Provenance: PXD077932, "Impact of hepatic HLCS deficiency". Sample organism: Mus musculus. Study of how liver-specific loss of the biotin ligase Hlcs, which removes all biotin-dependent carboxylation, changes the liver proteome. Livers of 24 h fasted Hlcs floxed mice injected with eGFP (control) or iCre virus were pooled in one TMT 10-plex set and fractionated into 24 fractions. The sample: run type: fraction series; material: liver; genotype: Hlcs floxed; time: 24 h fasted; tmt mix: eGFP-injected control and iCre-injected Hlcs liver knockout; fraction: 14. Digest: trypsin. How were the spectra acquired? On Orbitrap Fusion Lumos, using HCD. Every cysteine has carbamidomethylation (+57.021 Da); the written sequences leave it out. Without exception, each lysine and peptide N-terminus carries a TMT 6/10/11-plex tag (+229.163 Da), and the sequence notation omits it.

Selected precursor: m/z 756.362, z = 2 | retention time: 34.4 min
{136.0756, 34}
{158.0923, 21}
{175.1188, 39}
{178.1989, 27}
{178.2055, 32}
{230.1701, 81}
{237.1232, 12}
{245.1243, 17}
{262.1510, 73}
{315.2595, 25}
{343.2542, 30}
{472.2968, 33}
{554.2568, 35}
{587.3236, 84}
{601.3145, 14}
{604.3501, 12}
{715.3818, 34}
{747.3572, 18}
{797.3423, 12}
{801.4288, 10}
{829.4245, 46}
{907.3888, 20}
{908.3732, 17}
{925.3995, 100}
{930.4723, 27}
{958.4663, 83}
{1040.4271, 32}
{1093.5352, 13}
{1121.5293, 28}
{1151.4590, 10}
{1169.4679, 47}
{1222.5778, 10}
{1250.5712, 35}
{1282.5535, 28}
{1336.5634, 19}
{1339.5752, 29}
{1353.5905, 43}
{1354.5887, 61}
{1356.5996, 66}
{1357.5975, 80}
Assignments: 925.3995 -> y7, 587.3236 -> b3, 958.4663 -> b6, 230.1701 -> intact tag, 262.1510 -> y2, 1169.4679 -> y9, 829.4245 -> b5, 175.1188 -> y1, 554.2568 -> y4, 1250.5712 -> b8, 715.3818 -> b4, 136.0756 -> immonium Y, 472.2968 -> b2, 1040.4271 -> y8, 343.2542 -> b1, 1121.5293 -> b7, 930.4723 -> a6, 315.2595 -> a1, 158.0923 -> y1-NH3, 907.3888 -> y7-H2O, 747.3572 -> parent-H2O++, 908.3732 -> y7-NH3, 245.1243 -> y2-NH3, 1093.5352 -> a7, 797.3423 -> y6, 1151.4590 -> y9-H2O, 1222.5778 -> a8, 801.4288 -> a5
First choice: LEDQNEYESR (firm)
Molecular formula: C60[13C]4H99N16[15N]O25 | Explained intensity: 70% | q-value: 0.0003 | Source protein: Oxysterol-binding protein-related protein 9 (Osbpl9, A2A8Z1) | Species: Mus musculus | Observed mass: 1510.709 Da | Order taken from the database: none